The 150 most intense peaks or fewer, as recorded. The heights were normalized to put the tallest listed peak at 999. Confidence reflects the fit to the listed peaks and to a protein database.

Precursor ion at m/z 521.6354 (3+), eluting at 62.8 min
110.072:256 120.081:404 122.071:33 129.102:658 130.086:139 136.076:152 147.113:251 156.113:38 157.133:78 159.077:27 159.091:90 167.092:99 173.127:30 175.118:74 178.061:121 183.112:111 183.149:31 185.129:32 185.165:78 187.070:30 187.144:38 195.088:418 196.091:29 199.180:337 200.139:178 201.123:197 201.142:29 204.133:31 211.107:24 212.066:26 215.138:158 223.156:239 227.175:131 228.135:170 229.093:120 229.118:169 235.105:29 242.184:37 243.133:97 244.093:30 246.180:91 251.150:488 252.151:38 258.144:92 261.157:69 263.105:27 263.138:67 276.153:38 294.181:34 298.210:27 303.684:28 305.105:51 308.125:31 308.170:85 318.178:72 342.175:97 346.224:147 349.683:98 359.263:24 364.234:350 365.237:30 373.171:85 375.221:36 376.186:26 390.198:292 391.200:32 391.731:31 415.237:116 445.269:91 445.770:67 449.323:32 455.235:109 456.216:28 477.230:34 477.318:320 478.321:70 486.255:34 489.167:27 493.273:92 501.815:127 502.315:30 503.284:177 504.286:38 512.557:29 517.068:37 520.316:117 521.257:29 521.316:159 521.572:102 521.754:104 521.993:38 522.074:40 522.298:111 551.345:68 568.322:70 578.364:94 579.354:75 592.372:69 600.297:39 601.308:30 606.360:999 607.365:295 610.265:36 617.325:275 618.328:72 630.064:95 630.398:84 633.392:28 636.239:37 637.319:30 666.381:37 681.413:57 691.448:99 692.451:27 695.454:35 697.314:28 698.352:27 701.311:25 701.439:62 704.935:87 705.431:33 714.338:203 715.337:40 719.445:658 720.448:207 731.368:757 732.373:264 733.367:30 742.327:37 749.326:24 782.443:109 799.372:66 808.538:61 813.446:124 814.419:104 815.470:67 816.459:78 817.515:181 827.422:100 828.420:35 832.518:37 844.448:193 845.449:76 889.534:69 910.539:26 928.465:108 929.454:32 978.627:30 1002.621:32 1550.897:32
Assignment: HIILELLNNLNEK
Confidence: 99%
PTMs: none
Error: +1.0 ppm
Share of listed intensity explained: 58%
Cleavages seen: 11 of 12
Measured neutral mass: 1561.884 Da
Order not fixed by the main ion series: H1-I2
Explained peaks:
y1	147.113
y2	276.153
y3	390.198
y4	503.284
y5	617.325
y6	731.368
y7	844.448
b2	251.150
b3	364.234
b4	477.318
b5	606.360
b5++	303.684
b6	719.445
y1-H2O	129.102
y1-NH3	130.086
y2-H2O	258.144
y3-NH3	373.171
y4-NH3	486.255
y5-NH3	600.297
y6-NH3	714.338
y7-NH3	827.422
b3-H2O	346.224
b6-H2O	701.439
a2	223.156
a4	449.323
a5	578.364
a6	691.448
internal-II-CO	199.180
internal-LN-CO	200.139
internal-LE-CO	215.138
internal-II	227.175
internal-LN	228.135
internal-NN	229.093
internal-LE	243.133
internal-NE	244.093
internal-LNN	342.175
immonium H	110.072
internal-LN-CO 13C	201.142
b2 13C	252.151
b3 13C	365.237
y3 13C	391.200
b4 13C	478.321
y4 13C	504.286
b5 13C	607.365
y5 13C	618.328
a6 13C	692.451
y6-NH3 13C	715.337
b6 13C	720.448
y6 13C	732.373
y7-NH3 13C	828.420
y7 13C	845.449

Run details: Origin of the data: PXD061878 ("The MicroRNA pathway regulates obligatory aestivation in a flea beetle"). Taxon: Psylliodes chrysocephalus. Recorded for this sample: material: whole body, adult females (pool of 4). The proteins had been digested by trypsin. Spectra from Q Exactive, fragmentation method HCD.